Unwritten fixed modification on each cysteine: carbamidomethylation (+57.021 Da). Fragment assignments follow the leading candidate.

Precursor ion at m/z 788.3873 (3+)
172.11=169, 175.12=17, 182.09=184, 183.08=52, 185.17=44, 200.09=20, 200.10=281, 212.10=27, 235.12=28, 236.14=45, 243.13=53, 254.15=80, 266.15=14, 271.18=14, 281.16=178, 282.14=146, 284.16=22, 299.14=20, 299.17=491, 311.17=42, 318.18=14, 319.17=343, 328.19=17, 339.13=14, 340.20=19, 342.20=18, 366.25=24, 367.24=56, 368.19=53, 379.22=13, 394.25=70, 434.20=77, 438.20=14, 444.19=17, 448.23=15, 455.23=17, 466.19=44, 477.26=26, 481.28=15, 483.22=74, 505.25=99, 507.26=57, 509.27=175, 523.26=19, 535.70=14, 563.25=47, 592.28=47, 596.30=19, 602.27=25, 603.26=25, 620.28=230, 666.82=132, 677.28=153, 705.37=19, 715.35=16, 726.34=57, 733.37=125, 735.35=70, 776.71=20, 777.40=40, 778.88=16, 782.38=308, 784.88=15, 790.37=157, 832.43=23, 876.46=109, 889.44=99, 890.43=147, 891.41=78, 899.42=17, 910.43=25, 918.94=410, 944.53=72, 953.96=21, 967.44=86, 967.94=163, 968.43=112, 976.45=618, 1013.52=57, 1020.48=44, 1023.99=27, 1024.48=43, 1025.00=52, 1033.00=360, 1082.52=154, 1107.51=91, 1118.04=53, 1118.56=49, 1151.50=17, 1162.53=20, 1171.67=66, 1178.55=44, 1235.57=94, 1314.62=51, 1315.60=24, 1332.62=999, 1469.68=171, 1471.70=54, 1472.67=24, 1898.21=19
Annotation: 175.12 (y1 +R) | 319.17 (y3 +GS) | 434.20 (y4 +D) | 563.25 (y5 +E) | 677.28 (y6 +N) | 790.37 (y7 +I) | 889.44 (y8 +V) | 1020.48 (y9 +M) | 1107.51 (y10 +S) | 1178.55 (y11 +A) | 1235.57 (y12 +G) | 1332.62 (y13 +P) | 666.82 (y13 2+) | 1469.68 (y14 +H) | 735.35 (y14 2+) | 784.88 (y15 2+ +V) | 890.43 (y17 2+ +PN) | 918.94 (y18 2+ +G) | 976.45 (y19 2+ +N[Deamidated]) | 1033.00 (y20 2+ +I) | 1082.52 (y21 2+ +V) | 1118.04 (y22 2+ +A) | 200.10 (b2 +QA) | 299.17 (b3 +V) | 1314.62 (y13-H2O) | 1315.60 (y13-NH3) | 726.34 (y14-H2O 2+) | 910.43 (y18-NH3 2+) | 967.44 (y19-H2O 2+) | 967.94 (y19-NH3 2+) | 1023.99 (y20-H2O 2+) | 1024.48 (y20-NH3 2+) | 182.09 (b2-H2O) | 183.08 (b2-NH3) | 281.16 (b3-H2O) | 282.14 (b3-NH3) | 394.25 (b4-H2O) | 509.27 (b5-H2O) | 777.40 (b8-H2O) | 876.46 (b9-H2O) | 1013.52 (b10-H2O) | 507.26 (b10-H2O 2+) | 778.88 (b16-NH3 2+) | 172.11 (a2) | 271.18 (a3) | 782.38 (precursor-H2O 3+) | 212.10 (internal PN) | 235.12 (internal HP) | 311.17 (internal PNV) | 368.19 (internal GPNV) | 444.19 (internal PGASM) | 448.23 (internal PNVH)
First choice: QAVIN[Deamidated]GPNVHPGASMVINEDGSR, 0.99
Calculated mass: 2362.1336 Da; Mass error: +2.8 ppm; Matched intensity: 79%; Precursor neutral mass: 2362.140 Da

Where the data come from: The sample analysed here came from Homo sapiens. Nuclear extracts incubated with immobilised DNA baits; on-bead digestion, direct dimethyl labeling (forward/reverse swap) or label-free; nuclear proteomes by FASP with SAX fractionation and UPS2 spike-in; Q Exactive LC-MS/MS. Sample conditions: treatment: SP1 motif DNA; method: label-free; digestion: trypsin and LysC. The digestion used trypsin. The fragments were produced by HCD.